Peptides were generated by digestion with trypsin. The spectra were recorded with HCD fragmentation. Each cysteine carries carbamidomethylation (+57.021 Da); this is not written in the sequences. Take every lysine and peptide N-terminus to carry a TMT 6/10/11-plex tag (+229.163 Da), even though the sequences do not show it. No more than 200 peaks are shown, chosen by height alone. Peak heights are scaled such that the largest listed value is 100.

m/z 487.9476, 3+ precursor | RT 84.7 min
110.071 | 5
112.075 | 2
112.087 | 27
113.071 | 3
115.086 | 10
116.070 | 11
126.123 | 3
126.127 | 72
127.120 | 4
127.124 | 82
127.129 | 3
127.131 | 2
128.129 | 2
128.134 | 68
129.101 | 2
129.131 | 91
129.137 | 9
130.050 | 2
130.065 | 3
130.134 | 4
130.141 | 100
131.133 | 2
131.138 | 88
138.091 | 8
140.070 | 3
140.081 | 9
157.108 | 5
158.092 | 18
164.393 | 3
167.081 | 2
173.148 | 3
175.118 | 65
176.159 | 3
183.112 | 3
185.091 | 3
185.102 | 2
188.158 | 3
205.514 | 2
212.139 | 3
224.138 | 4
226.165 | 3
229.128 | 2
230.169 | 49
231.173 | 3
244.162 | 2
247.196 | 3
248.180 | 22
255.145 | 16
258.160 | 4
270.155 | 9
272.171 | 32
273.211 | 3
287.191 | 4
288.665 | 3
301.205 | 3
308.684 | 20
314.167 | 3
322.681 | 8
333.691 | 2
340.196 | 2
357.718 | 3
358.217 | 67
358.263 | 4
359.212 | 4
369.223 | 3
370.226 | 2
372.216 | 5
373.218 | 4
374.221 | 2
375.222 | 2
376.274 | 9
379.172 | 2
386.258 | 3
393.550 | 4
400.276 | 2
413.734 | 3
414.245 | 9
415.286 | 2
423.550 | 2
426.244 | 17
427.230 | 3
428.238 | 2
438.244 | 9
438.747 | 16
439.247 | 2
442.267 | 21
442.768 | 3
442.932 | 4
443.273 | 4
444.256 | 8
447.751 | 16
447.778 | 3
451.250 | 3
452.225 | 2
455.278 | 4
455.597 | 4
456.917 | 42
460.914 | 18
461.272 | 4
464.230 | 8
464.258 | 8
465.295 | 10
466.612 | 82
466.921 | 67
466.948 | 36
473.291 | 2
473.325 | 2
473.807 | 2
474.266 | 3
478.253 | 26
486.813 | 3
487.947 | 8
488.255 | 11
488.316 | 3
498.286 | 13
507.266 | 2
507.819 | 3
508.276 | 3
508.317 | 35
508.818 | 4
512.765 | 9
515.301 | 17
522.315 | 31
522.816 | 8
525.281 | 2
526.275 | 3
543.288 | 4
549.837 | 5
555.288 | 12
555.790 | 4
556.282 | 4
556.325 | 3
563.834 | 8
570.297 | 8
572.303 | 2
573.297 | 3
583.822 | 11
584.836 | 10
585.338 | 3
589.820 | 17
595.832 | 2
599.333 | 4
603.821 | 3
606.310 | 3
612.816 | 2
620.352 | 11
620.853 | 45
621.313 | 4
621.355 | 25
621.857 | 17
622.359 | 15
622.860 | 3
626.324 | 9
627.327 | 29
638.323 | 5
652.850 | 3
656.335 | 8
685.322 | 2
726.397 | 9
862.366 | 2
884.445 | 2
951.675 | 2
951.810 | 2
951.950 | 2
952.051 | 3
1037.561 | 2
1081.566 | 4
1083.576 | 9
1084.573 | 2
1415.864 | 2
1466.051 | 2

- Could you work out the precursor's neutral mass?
  It is 1460.821 Da, since (m/z − 1.00728) × 3 gives that value.

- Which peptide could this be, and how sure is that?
  GLDKGNM[+15.9949]PR, near certain, 99%

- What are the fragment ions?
  112.09 imm. R-NH3; 126.12 tag reporter; 126.13 tag reporter; 127.12 tag reporter; 127.12 tag reporter; 127.13 tag reporter; 127.13 tag reporter; 128.13 tag reporter; 128.13 tag reporter; 129.13 tag reporter; 129.14 tag reporter; 130.13 tag reporter; 130.14 tag reporter; 131.13 tag reporter; 131.14 tag reporter; 157.11 y1-H2O+; 158.09 y1-NH3+; 175.12 y1+; 230.17 tag ion; 231.17 tag ion isotope; 255.15 y2-NH3+; 272.17 y2+; 287.19 b1+; 400.28 b2+; 442.27 y6-CH4SO++; 442.77 y6-CH4SO++ isotope; 465.30 b5++; 466.61 precursor-CH4SO+++; 466.95 precursor-CH4SO+++ isotope; 474.27 y6++; 487.95 precursor+++; 515.30 b3+; 522.32 b6++; 522.82 b6++ isotope; 526.28 y5-CH4SO+; 595.83 b7++

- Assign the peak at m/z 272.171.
  m/z 272.171 is identified as y2+, representing the last 2 residues (PR), charge 1+.

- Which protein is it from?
  Elongation factor Tu, chloroplastic (CHLRE_12g498600v5, A0A2K3D3E1), residues 371 to 379; the same sequence is also encoded elsewhere (other genes: 1).

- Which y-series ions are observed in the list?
  y1, y2 and y6.

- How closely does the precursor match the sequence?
  Calc. m/z 487.9465, error +2.4 ppm.